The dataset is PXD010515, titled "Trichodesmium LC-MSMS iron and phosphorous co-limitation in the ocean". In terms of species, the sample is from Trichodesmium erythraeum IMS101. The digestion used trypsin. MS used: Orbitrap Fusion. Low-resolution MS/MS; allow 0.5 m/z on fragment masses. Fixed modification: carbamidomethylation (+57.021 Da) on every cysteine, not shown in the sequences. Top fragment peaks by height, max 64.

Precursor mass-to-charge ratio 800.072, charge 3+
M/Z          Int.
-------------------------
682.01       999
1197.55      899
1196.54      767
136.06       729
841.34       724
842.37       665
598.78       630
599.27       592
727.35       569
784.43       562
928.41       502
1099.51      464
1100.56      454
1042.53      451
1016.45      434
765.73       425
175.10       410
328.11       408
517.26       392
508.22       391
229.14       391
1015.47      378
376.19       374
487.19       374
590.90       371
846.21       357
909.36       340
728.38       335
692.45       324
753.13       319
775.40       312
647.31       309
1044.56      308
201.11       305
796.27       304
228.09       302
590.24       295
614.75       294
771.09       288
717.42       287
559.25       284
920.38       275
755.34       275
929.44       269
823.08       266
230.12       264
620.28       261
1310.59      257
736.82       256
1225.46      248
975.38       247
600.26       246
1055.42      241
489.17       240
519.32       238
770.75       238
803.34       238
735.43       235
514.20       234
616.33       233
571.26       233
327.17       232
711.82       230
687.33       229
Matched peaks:
175.10  y1 +R
517.26  y4 +LND
727.35  y6 +PL
784.43  y7 +G
841.34  y8 +G
928.41  y9 +S
1042.53  y10 +N
1099.51  y11 +G
1196.54  y12 +P
598.78  y12^2
1310.59  y13 +N
229.14  b2 +LD
376.19  b3 +F
489.17  b4 +I
975.38  b9
1055.42  b21^2
201.11  a2
590.24  y12-NH3^2 or y12-H2O^2
728.38  y6 M+1
929.44  y9 M+1
Match: LDFIQTDAAINPGNSGGPLLNDR
Estimated confidence: secure, 99%
Could also be: none
Mods: none
Molecular formula: C103H164N30O36
Explained intensity: 35%
Backbone bonds with an ion: 15 of 22
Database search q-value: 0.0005
Measured neutral mass: 2397.194 Da